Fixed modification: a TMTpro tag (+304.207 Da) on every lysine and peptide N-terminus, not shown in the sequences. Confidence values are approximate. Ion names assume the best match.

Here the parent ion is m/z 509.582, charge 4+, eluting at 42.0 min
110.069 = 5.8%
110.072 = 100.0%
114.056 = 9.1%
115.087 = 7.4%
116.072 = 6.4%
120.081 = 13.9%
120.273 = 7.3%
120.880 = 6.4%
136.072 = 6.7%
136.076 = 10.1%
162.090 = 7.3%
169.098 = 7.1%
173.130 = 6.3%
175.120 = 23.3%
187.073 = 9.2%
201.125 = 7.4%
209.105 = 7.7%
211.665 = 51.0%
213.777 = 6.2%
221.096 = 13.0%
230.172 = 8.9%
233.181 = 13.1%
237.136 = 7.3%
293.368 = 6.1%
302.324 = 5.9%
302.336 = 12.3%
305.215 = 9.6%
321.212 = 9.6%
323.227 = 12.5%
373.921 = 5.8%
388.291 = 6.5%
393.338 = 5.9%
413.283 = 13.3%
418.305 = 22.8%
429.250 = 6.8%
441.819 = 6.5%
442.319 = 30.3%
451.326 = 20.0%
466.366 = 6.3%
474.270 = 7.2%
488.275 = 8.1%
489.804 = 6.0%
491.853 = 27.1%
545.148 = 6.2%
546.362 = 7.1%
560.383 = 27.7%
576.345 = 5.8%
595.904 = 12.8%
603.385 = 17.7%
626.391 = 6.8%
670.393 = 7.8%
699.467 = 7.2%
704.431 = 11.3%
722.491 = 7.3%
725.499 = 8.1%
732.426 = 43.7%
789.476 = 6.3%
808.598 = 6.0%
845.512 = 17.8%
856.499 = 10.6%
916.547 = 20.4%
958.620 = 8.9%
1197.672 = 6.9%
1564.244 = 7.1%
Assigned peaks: 451.326 = y1 | 442.319 = y2++ | 491.853 = y3++ | 560.383 = y4++ | 373.921 = y4+++ | 595.904 = y5++ | 418.305 = b1 | 546.362 = b2 | 603.385 = b3 | 732.426 = b4 | 845.512 = b5 | 916.547 = b6 | 704.431 = a4 | 187.073 = GE internal | 209.105 = AH internal | 237.136 = HV internal | 110.072 = immonium H | 305.215 = tag ion
Call: LQGEIAHVKK, 99%
Theoretical neutral mass: 2034.2771 Da | Explained intensity: 48% | Protein match: Keratin, type II cytoskeletal 2 epidermal (KRT2, P35908) | Protein positions: 406-415 | Neutral mass: 2034.299 Da

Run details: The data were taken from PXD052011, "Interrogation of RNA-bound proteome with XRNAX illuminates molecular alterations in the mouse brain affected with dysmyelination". The sample originates from Mus musculus. Recorded for this sample: material: whole brain. Proteolysis: trypsin. The instrument in this experiment was Q Exactive HF-X; ions were fragmented by HCD.